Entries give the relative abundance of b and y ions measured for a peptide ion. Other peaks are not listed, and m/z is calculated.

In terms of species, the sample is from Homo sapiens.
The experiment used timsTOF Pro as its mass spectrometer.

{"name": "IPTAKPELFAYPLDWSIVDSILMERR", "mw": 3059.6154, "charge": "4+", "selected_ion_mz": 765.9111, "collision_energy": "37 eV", "mz_array": [331.220,383.229,425.755,452.755,499.289,511.324,534.808,559.803,616.340,616.345,659.861,664.866,704.387,737.419,752.901,810.414,850.503,866.956,904.503,915.477,915.483,997.014,997.572,1032.533,1068.609,1106.067,1118.599,1231.672,1231.683,1275.657,1474.273,1556.836], "intensity_array": [55.2,31.4,63.9,52.1,20.1,27.3,47.9,49.5,55.7,58.7,37.1,48.5,42.3,83.0,65.5,100.0,34.5,66.0,31.4,77.3,55.2,42.8,45.9,42.8,23.7,28.9,21.7,22.2,16.0,41.2,4.6,33.0], "assignment": ["y2","b4","b8 2+","y7 2+","b9 2+","b5","b10 2+","y9 2+","b11 2+","y10 2+","y11 2+","b12 2+","y5","b7","y12 2+","y13 2+","b8","y14 2+","y7","b16 2+","y15 2+","y16 2+","b9","y17 2+","b10","y18 2+","y9","b11","y10","y21 2+","y25 2+","b14"]}

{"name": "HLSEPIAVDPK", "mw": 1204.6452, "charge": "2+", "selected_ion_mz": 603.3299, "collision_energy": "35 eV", "mz_array": [244.166,251.150,359.193,467.225,529.298,564.278,677.362,739.435,748.399,847.467,868.477,955.509,962.494,1068.594], "intensity_array": [30.3,36.7,35.1,28.7,52.1,21.3,30.9,30.9,100.0,33.0,34.6,43.6,31.4,19.7], "assignment": ["y2","b2","y3","b4","y5","b5","b6","y7","b7","b8","y8","y9","b9","y10"]}

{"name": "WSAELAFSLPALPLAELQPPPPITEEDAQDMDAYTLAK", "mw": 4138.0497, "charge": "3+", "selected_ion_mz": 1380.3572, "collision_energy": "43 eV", "mz_array": [432.282,587.282,658.320,805.388,892.420,1005.504,1101.517,1102.557,1165.547,1222.089,1226.572,1286.610,1286.678,1322.128], "intensity_array": [87.9,64.8,90.7,61.1,74.1,48.1,100.0,68.5,60.2,86.1,19.4,85.2,40.7,93.5], "assignment": ["y4","b5","b6","b7","b8","b9","y20 2+","b10","y21 2+","y22 2+","y11","y23 2+","b12","y24 2+"]}

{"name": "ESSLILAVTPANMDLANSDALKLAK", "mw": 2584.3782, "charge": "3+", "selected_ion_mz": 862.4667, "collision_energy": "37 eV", "mz_array": [304.114,417.198,530.282,643.366,643.450,714.403,752.395,787.914,813.472,836.440,845.509,886.964,936.498,959.552,972.017,1028.559,1030.589,1085.101,1258.700], "intensity_array": [91.9,100.0,61.3,21.6,80.2,65.8,58.5,96.4,61.3,82.9,62.2,87.4,48.7,38.7,73.9,82.9,52.2,82.9,21.6], "assignment": ["b3","b4","b5","b6","y6","b7","y14 2+","y15 2+","b8","y16 2+","y8","y17 2+","y18 2+","y9","y19 2+","y20 2+","y10","y21 2+","y12"]}

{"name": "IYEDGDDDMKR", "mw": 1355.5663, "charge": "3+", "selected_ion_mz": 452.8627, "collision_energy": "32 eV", "mz_array": [275.144,303.214,434.254,549.281,664.308,779.335,836.357,951.384,1080.426], "intensity_array": [58.2,39.6,100.0,55.6,31.5,28.9,30.2,47.9,18.1], "assignment": ["y4 2+","y2","y3","y4","y5","y6","y7","y8","y9"]}

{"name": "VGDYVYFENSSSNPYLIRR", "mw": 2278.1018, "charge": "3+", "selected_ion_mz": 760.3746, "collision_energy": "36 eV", "mz_array": [272.124,435.187,653.847,718.368,791.902,873.434,1004.500,1090.524], "intensity_array": [50.5,56.1,33.6,77.6,59.8,100.0,63.6,70.1], "assignment": ["b3","b4","y11 2+","y12 2+","y13 2+","y14 2+","y16 2+","y18 2+"]}

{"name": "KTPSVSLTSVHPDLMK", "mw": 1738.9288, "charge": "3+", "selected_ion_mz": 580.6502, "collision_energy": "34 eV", "mz_array": [391.237,514.266,569.317,600.335,603.317,707.374,740.376,926.476,1000.567,1027.524,1140.608,1227.640,1413.741], "intensity_array": [37.4,70.5,85.2,73.9,77.4,100.0,31.3,19.1,53.9,28.7,20.0,46.1,45.2], "assignment": ["y3","y9 2+","b11 2+","b6","y5","y13 2+","y6","y8","b10","y9","y10","y11","y13"]}

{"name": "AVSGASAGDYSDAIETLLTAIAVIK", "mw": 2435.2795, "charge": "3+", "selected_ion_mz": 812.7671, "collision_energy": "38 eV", "mz_array": [260.197,315.166,358.239,386.203,430.302,473.235,521.847,543.386,544.273,601.294,614.424,715.471,716.321,828.555,879.384,941.639,966.416,1042.687,1081.443,1090.078,1133.594,1152.480,1171.730,1265.564,1284.814,1355.851,1394.607,1495.655,1608.739], "intensity_array": [4.2,5.3,4.8,10.7,15.9,20.3,5.6,32.9,5.7,4.4,47.5,100.0,14.8,92.9,9.9,20.0,9.9,21.0,19.8,5.9,4.3,16.8,17.4,6.8,2.3,2.2,2.7,4.7,8.3], "assignment": ["y2","b4","y7 2+","b5","y4","b6","y10 2+","y5","b7","b8","y6","y7","b9","y8","b10","y9","b11","y10","b12","y22 2+","y23 2+","b13","y11","b14","y12","y13","b15","b16","b17"]}

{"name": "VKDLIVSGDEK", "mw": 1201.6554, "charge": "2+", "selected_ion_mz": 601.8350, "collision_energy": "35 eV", "mz_array": [343.198,535.236,569.366,634.304,747.388,755.466,860.472,975.499], "intensity_array": [93.5,53.3,83.7,41.3,95.7,100.0,63.0,75.0], "assignment": ["b3","y5","b5","y6","y7","b7","y8","y9"]}

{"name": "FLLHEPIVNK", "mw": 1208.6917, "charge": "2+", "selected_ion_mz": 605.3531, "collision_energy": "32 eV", "mz_array": [374.244,473.308,511.303,570.361,850.482,1063.594], "intensity_array": [99.0,57.0,100.0,72.0,91.0,72.0], "assignment": ["b3","y4","b4","y5","b7","b9"]}

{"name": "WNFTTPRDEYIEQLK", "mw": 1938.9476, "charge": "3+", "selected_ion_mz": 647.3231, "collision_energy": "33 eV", "mz_array": [448.198,517.298,746.886,820.420,877.441], "intensity_array": [66.7,54.4,48.2,43.8,100.0], "assignment": ["b3","y4","y12 2+","y13 2+","y14 2+"]}

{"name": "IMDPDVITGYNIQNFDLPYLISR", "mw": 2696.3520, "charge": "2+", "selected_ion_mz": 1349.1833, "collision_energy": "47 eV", "mz_array": [262.151,375.235,488.319,671.307,748.435,784.391,861.519,885.439,976.546,1105.523,1219.566,1237.658,1365.716], "intensity_array": [51.8,82.5,62.9,46.1,100.0,85.3,30.1,46.9,34.3,26.6,17.5,21.0,36.4], "assignment": ["y2","y3","y4","b6","y6","b7","y7","b8","y8","b10","b11","y10","y11"]}

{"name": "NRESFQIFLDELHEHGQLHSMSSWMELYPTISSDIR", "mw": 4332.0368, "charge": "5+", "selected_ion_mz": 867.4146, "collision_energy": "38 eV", "mz_array": [288.203,438.222,444.743,490.262,577.294,690.378,791.426,888.479,1051.542,1097.537,1166.067,1209.583,1250.616,1520.695], "intensity_array": [27.8,49.0,65.5,34.5,41.7,47.4,34.0,100.0,28.9,46.9,39.2,4.6,51.6,50.5], "assignment": ["y2","b7 2+","y8 2+","y4","y5","y6","y7","y8","y9","b18 2+","b19 2+","b20 2+","b10","b25 2+"]}

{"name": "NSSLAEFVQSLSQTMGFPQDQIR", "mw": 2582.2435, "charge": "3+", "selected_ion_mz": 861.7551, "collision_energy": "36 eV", "mz_array": [378.704,402.198,416.262,452.238,473.235,531.289,602.278,659.347,660.822,704.338,749.346,756.400,848.415,868.425,903.468,917.959,960.490,976.473,1063.505,1091.530,1091.533,1176.589,1192.578,1320.636,1407.669], "intensity_array": [100.0,21.7,26.4,70.6,52.0,61.2,58.9,64.4,72.1,43.4,77.5,48.8,65.9,57.4,40.3,66.7,34.9,54.2,32.6,67.4,41.1,24.0,34.9,50.4,19.4], "assignment": ["y6 2+","b4","y3","y7 2+","b5","y4","b6","y5","y11 2+","y12 2+","b7","y6","b8","y15 2+","y7","y16 2+","y8","b9","b10","y9","y19 2+","b11","y10","y11","y12"]}